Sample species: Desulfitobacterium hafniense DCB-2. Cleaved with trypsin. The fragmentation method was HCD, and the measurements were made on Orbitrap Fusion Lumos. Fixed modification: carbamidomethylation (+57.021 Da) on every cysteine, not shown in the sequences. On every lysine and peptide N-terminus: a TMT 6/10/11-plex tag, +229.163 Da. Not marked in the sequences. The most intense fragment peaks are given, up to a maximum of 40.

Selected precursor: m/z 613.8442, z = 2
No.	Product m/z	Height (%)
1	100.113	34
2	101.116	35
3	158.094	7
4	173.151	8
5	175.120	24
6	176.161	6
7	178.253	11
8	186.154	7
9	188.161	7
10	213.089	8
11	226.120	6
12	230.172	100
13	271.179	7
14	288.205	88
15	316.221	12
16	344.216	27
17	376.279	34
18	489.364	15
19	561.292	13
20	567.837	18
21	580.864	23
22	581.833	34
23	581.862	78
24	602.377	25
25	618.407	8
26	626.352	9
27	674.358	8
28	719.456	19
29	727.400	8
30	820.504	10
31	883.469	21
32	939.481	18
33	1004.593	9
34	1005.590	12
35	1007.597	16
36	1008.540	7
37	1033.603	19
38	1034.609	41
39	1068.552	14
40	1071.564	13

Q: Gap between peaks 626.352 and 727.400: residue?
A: The gap amounts to 101.048; the matching residue is threonine (T) at residue mass 101.048.

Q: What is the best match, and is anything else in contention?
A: NPQGTPDLR (confident)

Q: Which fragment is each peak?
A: y1-NH3 at 158.094, y1 at 175.120, tag ion at 230.172, y2-NH3 at 271.179, y2 at 288.205, a1 at 316.221, b1 at 344.216, b4 at 626.352, b5 at 727.400, y8 at 883.469, b7 at 939.481